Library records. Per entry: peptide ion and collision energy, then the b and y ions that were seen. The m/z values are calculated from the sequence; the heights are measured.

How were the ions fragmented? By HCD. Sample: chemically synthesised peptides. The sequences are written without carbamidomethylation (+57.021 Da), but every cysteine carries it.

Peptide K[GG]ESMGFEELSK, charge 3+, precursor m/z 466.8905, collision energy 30
147.113; 77 (y1)
234.145; 61 (y2)
347.229; 34 (y3)
372.188; 29 (b2)
376.695; 8 (y6++)
459.220; 70 (b3)
470.726; 3 (y8++)
476.271; 84 (y4)
605.314; 100 (y5)
647.282; 64 (b5)
752.383; 31 (y6)
794.350; 18 (b6)
809.404; 97 (y7)
940.444; 6 (y8)
1027.476; 3 (y9)

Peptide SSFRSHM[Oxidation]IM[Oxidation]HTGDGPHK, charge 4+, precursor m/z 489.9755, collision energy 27
147.113; 53 (y1)
175.071; 20 (b2)
284.172; 7 (y2)
351.670; 33 (b6++)
356.175; 47 (y7++)
416.187; 27 (b10+++)
424.704; 13 (y8++)
425.187; 20 (b7++)
438.246; 20 (y4)
449.869; 47 (b11+++)
468.876; 20 (b12+++)
481.729; 7 (b8++)
498.222; 13 (y9++)
507.219; 27 (b13+++)
553.273; 13 (y5)
554.764; 13 (y10++)
555.247; 20 (b9++)
594.944; 100 (y15+++)
604.263; 40 (b16+++)
610.294; 53 (y6)
623.776; 33 (b10++)
623.954; 60 (y16+++)
628.282; 27 (y11++)
702.332; 13 (b6)
711.342; 27 (y7)
788.835; 27 (b14++)
837.362; 13 (b15++)
848.401; 7 (y8)

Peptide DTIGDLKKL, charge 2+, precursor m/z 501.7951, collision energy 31
132.102; 5 (y1)
217.082; 46 (b2)
260.197; 23 (y2)
337.216; 6 (y6++)
387.187; 2 (b4)
388.292; 16 (y3)
393.758; 36 (y7++)
444.282; 10 (y8++)
501.376; 17 (y4)
502.214; 3 (b5)
616.403; 8 (y5)
673.424; 100 (y6)
786.508; 41 (y7)
871.488; 3 (b8)